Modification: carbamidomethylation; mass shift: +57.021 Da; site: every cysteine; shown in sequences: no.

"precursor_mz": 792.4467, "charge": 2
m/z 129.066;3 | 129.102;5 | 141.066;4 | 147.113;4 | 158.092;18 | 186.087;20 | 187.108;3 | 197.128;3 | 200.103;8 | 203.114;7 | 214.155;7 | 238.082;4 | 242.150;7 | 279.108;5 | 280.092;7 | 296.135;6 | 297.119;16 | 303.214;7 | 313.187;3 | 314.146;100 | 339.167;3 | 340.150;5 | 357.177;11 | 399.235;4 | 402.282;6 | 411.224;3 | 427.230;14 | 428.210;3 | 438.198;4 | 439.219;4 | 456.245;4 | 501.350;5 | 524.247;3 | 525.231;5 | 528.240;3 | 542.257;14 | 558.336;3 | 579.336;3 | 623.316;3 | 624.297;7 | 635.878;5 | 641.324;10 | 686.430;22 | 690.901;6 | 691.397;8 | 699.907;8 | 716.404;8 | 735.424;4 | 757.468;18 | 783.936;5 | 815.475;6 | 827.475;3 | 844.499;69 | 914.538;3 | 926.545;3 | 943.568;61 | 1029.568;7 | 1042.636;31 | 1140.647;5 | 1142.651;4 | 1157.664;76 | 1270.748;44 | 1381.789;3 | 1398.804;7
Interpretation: NAQIDVVSAGQVVRK [high, 99%]
PTMs: none; Chemical formula: C67H118N22O22; Precursor error: -0.2 ppm; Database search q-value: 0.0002; Species: Roseburia intestinalis; Observed mass: 1582.879 Da
Assignments:
- int. AG, 129.066
- y_1-18, 129.102
- y_1, 147.113
- a_2, 158.092
- b_2, 186.087
- int. VS, 187.108
- int. AQ, 200.103
- int. QI-28, 214.155
- int. QI, 242.150
- b_3-18, 296.135
- b_3-17, 297.119
- y_2, 303.214
- int. AQI, 313.187
- b_3, 314.146
- int. QID, 357.177
- a_4, 399.235
- y_3, 402.282
- b_4, 427.230
- int. QIDV, 456.245
- y_4, 501.350
- b_5-18, 524.247
- b_5-17, 525.231
- b_5, 542.257
- y_11^2+, 579.336
- b_6-18, 623.316
- b_6-17, 624.297
- y_12^2+, 635.878
- b_6, 641.324
- y_6, 686.430
- y_13-18^2+, 690.901
- y_13-17^2+, 691.397
- y_13^2+, 699.907
- y_14^2+, 735.424
- y_7, 757.468
- prec-17^2+, 783.936
- y_8-17, 827.475
- y_8, 844.499
- y_9-17, 926.545
- y_9, 943.568
- y_10, 1042.636
- y_11-17, 1140.647
- y_11, 1157.664
- y_12, 1270.748
- y_13-17, 1381.789
- y_13, 1398.804

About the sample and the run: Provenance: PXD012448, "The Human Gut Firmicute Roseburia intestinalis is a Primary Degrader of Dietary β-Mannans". Sampled organism(s): Roseburia intestinalis L1-82. Sample details: strain: L1-82; genome: PRJNA30005; medium: YCFA with 0.5% acetylated galactoglucomannan; time: mid-exponential phase. Proteolysis was carried out with trypsin. Instrument = Q Exactive; fragmentation = HCD.